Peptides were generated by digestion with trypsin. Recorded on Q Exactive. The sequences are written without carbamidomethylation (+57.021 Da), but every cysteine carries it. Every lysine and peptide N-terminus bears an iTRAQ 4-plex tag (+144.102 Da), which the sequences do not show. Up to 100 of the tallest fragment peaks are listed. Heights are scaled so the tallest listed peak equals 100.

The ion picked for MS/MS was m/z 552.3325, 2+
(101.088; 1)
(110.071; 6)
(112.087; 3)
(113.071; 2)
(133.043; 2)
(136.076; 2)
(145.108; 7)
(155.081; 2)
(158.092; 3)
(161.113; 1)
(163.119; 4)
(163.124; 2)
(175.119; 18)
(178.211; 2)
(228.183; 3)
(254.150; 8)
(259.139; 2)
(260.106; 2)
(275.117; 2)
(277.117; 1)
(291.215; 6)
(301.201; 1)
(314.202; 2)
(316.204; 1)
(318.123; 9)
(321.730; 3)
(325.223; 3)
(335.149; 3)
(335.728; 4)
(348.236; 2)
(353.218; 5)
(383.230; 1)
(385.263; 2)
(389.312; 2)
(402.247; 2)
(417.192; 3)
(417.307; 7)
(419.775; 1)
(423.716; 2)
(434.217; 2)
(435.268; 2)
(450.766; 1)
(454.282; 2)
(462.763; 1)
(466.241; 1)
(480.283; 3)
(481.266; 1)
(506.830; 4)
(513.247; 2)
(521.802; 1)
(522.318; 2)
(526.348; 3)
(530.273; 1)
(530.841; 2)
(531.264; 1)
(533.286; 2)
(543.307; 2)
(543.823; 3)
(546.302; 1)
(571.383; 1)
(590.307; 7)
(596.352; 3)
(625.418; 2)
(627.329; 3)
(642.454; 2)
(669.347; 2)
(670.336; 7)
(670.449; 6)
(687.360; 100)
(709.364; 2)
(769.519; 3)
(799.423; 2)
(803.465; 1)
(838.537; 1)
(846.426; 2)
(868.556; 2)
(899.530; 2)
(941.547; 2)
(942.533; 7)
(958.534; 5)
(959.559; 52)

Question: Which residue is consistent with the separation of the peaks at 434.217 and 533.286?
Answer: With a residue mass of 99.068, valine (V) matches the gap of 99.069.

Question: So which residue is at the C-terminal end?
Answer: Arginine, symbol R.

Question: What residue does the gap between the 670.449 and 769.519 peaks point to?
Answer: Observed 99.070, residue mass 99.068, matched to valine (V).

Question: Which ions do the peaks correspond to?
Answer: 175.119 -> y1 | 335.149 -> y2 | 434.217 -> y3 | 533.286 -> y4 | 590.307 -> y5 | 687.360 -> y6 | 417.307 -> b1 | 571.383 -> b3 | 670.449 -> b4 | 335.728 -> b4 2+ | 769.519 -> b5 | 385.263 -> b5 2+ | 158.092 -> y1-NH3 | 318.123 -> y2-NH3 | 417.192 -> y3-NH3 | 670.336 -> y6-NH3 | 389.312 -> a1 | 642.454 -> a4 | 543.823 -> prec-NH3 2+ | 155.081 -> int. PG | 254.150 -> int. PGV | 260.106 -> int. VC | 353.218 -> int. PGVV | 513.247 -> int. PGVVC | 112.087 -> Imm-R-NH3 | 133.043 -> Imm-C(cam) | 145.108 -> whole tag

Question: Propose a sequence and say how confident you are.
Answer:
#1 KPGVVCR	99%

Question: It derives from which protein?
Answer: Disintegrin and metalloproteinase domain-containing protein 28 (Adam28, Q9JLN6), residues 463 to 469.

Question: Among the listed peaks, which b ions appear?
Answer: b1, b3, b4 and b5.

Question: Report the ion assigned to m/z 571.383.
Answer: m/z 571.383 corresponds to b3, i.e. the first 3 residues (KPG), charge 1+.

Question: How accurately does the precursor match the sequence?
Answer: The calculated m/z equals 552.3335; accordingly, the error equals -1.8 ppm.